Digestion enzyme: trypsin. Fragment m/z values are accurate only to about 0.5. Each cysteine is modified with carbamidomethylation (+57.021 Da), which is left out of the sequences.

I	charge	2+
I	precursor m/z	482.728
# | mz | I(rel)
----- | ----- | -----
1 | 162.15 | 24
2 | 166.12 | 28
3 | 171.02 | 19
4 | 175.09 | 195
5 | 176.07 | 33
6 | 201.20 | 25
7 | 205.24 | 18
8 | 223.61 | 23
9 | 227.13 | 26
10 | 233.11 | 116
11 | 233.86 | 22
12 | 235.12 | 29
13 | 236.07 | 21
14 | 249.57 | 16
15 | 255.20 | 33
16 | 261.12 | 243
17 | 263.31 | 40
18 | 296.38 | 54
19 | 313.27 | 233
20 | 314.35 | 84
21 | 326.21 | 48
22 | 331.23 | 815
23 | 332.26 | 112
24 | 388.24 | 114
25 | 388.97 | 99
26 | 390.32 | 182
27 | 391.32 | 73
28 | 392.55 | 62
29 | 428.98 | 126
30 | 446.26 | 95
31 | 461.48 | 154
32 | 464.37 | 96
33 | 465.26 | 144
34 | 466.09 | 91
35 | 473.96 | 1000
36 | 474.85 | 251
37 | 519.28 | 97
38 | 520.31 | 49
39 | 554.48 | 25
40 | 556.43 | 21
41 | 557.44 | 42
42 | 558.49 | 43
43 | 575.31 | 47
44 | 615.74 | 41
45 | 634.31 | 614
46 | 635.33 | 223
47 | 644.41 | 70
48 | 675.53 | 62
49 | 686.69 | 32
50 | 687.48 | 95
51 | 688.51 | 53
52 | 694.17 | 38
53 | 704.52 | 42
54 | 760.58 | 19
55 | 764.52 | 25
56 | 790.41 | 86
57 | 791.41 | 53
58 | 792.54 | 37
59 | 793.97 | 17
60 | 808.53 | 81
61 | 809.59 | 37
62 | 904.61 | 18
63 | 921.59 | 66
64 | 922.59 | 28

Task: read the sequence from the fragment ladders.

In neutral form, the 2+ precursor at m/z 482.728 has a mass of 963.441 Da.

Reading the y ions from the C-terminus, with water plus a proton (19.018) as the start:
y1 175.09: +156.07 = R
y2 331.23: +156.14 = R
y3 446.26: +115.03 = D
y4 575.31: +129.05 = E
Mass difference, last y ion to MH+: 389.14 = an open gap

b ladder, starting at 1.007 for a proton, read from the N-terminus:
b2 261.12: +260.11 = a gap that could be E + M, or F + L/I, or L/I + M(+15.99), or P + Y
b3 390.32: +129.20 = E
b4 519.28: +128.96 = E
b5 634.31: +115.03 = D
b6 790.41: +156.10 = R
Last b ion to MH+ minus water: 156.03 = R

Putting the steps together: [260.11]EEDRR. This is not a full sequence.

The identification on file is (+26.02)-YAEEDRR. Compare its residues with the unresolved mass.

260.11 Da is (+26.02)-YA, whose residues add up to 260.116.
Whole peptide: calculated 963.441 Da, measured 963.441.

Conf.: 90%
Labelled peaks:
* 175.09 = y1
* 331.23 = y2
* 446.26 = y3
* 575.31 = y4
* 388.24 = y6^2+
* 261.12 = b2
* 390.32 = b3
* 519.28 = b4
* 634.31 = b5
* 790.41 = b6
* 313.27 = y2-18
* 162.15 = a1
* 233.11 = a2
* 473.96 = prec-18^2+
* 635.33 = b5 M+1
* 791.41 = b6 M+1